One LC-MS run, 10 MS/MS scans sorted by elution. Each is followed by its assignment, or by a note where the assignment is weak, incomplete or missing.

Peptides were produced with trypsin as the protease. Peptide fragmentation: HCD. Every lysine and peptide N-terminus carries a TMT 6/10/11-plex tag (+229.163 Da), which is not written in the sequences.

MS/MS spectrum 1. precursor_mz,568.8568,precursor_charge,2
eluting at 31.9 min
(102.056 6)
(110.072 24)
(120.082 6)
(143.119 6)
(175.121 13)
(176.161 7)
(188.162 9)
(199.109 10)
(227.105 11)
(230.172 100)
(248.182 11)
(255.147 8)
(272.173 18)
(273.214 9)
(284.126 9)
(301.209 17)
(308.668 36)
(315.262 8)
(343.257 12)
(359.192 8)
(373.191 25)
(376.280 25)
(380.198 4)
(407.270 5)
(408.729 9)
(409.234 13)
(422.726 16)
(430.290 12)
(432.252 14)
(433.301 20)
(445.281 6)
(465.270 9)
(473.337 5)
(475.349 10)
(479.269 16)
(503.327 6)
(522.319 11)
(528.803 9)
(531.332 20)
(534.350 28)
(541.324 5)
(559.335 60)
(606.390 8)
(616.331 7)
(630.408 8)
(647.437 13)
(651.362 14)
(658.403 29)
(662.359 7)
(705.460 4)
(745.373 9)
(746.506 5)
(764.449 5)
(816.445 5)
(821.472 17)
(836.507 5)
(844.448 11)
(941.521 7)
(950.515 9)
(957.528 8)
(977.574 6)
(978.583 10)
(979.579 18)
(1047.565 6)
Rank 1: unidentified

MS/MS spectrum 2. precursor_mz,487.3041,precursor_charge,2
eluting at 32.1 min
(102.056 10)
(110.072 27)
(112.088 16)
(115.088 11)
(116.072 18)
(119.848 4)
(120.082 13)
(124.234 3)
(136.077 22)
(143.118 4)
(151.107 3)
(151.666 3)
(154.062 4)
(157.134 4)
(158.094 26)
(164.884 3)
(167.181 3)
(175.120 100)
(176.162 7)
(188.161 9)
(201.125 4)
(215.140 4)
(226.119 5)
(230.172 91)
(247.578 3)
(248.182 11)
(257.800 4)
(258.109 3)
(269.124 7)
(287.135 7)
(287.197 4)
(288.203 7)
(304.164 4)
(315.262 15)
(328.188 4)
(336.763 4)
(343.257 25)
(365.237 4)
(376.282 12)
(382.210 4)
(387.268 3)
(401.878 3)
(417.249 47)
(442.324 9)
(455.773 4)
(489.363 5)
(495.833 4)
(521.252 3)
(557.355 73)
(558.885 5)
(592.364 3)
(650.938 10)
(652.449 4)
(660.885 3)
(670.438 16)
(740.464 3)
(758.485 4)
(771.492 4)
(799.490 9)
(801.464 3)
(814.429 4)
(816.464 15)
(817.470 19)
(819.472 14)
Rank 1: not identified

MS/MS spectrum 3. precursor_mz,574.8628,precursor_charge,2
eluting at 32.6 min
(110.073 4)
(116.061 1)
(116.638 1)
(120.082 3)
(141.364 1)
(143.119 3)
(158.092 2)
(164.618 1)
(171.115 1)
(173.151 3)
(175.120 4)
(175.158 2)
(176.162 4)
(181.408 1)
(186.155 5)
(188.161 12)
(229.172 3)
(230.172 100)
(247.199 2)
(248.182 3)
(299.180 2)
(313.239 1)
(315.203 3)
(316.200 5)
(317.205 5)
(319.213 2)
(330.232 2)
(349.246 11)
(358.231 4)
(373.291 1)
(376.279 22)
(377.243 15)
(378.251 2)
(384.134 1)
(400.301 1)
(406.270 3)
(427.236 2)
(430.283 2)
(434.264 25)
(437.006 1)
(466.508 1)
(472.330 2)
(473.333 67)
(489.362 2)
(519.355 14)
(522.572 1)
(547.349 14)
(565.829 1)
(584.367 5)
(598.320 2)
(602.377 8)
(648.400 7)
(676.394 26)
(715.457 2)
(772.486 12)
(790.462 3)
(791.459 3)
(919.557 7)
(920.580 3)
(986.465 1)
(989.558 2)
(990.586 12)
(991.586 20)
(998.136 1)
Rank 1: not identified

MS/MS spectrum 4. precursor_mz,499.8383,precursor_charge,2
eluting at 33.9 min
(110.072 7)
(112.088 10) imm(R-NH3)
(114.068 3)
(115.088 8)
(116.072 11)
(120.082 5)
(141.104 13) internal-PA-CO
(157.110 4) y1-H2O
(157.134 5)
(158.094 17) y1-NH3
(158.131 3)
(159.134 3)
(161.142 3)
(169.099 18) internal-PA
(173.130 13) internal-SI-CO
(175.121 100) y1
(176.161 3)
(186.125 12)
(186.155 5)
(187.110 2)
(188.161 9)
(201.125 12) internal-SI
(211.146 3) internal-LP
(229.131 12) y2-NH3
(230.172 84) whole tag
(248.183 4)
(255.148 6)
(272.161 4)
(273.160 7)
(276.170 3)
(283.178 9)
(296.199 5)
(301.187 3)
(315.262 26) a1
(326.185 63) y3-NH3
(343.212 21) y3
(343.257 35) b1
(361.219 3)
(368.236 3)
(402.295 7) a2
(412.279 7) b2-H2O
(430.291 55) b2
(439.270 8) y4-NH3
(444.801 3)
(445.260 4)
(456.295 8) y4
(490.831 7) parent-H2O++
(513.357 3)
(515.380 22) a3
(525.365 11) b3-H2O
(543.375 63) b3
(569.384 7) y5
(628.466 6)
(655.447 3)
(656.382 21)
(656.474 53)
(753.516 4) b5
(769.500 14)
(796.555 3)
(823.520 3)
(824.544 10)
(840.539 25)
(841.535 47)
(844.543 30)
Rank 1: ISILPAR (fairly confident)
PTMs: only the fixed ones; Formula: C43[13C]4H84N11[15N]O11; Precursor error: +13.3 ppm; Residues whose order the peaks leave open: none

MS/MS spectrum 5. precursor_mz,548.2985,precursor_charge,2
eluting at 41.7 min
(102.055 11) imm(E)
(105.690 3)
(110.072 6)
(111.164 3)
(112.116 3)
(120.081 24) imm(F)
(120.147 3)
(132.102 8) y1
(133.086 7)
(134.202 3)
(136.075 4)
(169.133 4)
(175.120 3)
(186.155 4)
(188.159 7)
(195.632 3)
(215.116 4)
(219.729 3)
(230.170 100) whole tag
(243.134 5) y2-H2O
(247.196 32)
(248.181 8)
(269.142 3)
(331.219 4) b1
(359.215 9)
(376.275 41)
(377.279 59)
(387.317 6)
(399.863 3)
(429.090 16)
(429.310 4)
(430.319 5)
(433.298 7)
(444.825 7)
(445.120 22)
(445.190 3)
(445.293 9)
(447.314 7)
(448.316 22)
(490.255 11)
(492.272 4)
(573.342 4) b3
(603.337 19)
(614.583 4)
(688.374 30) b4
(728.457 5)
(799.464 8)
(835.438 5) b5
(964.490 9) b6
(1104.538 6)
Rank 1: TLEDFEI (leaning)

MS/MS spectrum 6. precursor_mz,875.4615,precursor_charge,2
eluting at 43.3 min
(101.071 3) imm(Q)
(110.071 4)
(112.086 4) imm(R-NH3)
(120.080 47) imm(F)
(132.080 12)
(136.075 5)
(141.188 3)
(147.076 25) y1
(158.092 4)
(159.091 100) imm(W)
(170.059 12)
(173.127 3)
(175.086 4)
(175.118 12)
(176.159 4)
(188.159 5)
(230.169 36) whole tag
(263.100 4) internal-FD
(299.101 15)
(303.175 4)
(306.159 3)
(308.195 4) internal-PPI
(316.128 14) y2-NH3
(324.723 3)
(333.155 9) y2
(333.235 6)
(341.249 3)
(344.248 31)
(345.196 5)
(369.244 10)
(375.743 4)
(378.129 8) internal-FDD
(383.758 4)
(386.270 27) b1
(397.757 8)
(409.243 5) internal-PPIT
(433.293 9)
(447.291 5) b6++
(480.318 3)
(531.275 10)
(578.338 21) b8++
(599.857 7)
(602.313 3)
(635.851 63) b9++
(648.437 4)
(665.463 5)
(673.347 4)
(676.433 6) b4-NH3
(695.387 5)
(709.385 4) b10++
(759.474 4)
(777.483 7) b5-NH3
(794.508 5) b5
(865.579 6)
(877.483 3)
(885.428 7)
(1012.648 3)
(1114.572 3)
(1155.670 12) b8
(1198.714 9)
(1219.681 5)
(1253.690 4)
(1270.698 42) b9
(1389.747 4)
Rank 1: RPPITVFDDFWQ (leaning)

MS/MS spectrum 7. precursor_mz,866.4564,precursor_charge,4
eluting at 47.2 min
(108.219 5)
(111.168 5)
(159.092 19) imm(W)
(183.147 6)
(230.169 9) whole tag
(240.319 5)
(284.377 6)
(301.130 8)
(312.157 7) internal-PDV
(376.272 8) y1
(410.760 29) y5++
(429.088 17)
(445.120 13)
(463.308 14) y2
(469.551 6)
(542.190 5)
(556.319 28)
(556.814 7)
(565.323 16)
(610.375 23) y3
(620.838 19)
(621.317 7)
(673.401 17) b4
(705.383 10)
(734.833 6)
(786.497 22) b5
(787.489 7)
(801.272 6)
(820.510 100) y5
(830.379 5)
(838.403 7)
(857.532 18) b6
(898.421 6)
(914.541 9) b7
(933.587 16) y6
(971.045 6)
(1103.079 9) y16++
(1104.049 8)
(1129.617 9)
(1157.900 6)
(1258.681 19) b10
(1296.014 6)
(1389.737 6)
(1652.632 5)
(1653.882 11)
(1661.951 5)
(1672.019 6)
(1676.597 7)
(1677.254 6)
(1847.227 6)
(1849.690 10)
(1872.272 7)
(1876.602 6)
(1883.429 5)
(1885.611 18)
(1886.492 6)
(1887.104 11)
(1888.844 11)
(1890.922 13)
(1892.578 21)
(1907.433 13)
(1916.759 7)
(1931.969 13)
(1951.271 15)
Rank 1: LTTQIAGNTEPDVMQTNWNWLPIFSK (fairly confident)
PTMs: only the fixed ones; Formula: C152[13C]8H246N36[15N]2O45S; Precursor error: -2.7 ppm; Residues whose order the peaks leave open: L1-Q4, N8-E10, P11-W20, P22-I23

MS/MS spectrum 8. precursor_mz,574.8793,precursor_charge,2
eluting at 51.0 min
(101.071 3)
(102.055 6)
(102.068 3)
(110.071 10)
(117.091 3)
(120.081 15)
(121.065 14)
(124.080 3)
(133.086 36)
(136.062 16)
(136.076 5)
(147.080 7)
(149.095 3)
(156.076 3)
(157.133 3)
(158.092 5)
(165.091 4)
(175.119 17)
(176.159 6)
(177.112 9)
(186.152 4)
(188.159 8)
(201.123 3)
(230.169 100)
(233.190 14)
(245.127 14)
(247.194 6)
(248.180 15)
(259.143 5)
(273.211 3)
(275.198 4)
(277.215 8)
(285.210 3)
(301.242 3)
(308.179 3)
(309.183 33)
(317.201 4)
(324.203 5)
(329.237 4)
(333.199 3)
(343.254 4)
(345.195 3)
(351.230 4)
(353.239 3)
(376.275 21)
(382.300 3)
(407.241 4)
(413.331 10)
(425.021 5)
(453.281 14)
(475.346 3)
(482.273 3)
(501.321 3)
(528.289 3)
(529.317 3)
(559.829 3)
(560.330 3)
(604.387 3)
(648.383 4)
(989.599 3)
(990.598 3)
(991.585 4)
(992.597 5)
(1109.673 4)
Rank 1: unknown

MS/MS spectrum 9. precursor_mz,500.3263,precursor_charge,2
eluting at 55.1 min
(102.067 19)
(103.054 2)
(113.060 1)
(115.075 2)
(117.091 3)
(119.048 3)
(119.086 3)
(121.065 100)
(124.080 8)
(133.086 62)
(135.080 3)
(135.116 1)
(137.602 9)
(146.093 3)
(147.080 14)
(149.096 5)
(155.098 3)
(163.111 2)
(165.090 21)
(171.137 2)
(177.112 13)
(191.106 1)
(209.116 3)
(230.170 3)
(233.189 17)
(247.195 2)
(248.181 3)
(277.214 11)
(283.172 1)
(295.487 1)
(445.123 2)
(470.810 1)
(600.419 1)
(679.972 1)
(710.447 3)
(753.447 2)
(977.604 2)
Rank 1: no reliable match

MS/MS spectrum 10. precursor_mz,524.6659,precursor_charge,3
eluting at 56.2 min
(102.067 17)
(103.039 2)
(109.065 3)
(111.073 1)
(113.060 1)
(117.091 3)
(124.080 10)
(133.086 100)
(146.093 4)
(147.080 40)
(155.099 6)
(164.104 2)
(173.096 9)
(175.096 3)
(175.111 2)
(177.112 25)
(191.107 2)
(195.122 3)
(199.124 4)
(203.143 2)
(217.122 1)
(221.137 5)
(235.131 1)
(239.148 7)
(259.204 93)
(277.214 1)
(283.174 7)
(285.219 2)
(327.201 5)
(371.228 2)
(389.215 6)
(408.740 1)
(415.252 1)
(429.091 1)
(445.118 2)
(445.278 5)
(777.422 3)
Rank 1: none found